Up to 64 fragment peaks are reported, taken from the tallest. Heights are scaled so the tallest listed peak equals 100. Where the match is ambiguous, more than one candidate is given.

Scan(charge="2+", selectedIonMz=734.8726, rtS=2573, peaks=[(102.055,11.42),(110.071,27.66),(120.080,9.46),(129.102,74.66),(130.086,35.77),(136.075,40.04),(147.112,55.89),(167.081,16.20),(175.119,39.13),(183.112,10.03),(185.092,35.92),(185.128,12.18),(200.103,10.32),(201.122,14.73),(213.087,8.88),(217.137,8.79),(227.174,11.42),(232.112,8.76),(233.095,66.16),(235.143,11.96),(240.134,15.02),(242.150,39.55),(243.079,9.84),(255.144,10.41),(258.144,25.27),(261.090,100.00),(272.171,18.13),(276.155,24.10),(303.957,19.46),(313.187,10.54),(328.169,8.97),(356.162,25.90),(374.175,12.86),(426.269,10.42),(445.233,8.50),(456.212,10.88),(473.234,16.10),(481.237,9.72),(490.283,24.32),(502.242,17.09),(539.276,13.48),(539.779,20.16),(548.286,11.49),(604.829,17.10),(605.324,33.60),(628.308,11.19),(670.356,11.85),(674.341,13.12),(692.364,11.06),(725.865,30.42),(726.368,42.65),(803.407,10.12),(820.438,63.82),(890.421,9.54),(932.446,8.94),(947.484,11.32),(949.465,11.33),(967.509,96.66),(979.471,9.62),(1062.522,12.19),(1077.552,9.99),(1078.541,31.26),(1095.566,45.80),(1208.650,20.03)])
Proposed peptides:
1. EMIQFSKDTLEK (confidence 99%)
Elemental formula: C64H105N15O22S | Calculated mass: 1467.7279 Da | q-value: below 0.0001 | Protein: Histone-lysine N-methyltransferase Smyd1 (Smyd1, P97443) | Protein positions: 304-315 | Organism: Mus musculus | Neutral mass: 1467.731 Da | Order not fixed by the main ion series: S6-D8, T9-L10
Ions assigned: 102.055 is a_1; 120.080 is imm. F; 129.102 is y_1-H2O; 130.086 is y_1-NH3; 147.112 is y_1; 233.095 is a_2; 242.150 is int(IQ); 243.079 is b_2-H2O; 258.144 is y_2-H2O; 261.090 is b_2; 276.155 is y_2; 356.162 is b_3-H2O; 374.175 is b_3; 490.283 is y_4; 539.276 is y_9-H2O²⁺; 539.779 is y_9-NH3²⁺; 548.286 is y_9²⁺; 604.829 is y_10²⁺; 670.356 is y_11²⁺; 725.865 is parent-H2O²⁺; 726.368 is parent-H2O²⁺ isotope; 803.407 is y_7-NH3; 820.438 is y_7; 967.509 is y_8; 1077.552 is y_9-H2O; 1078.541 is y_9-NH3; 1095.566 is y_9; 1208.650 is y_10

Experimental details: The origin of the sample is Mus musculus. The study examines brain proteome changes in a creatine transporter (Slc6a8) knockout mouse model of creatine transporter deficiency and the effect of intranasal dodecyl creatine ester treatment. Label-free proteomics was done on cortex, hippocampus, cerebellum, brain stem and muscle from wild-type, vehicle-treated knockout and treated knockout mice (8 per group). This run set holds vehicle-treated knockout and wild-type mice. Peptides were produced with trypsin as the protease. The fragmentation method was HCD, and the measurements were made on Q Exactive HF.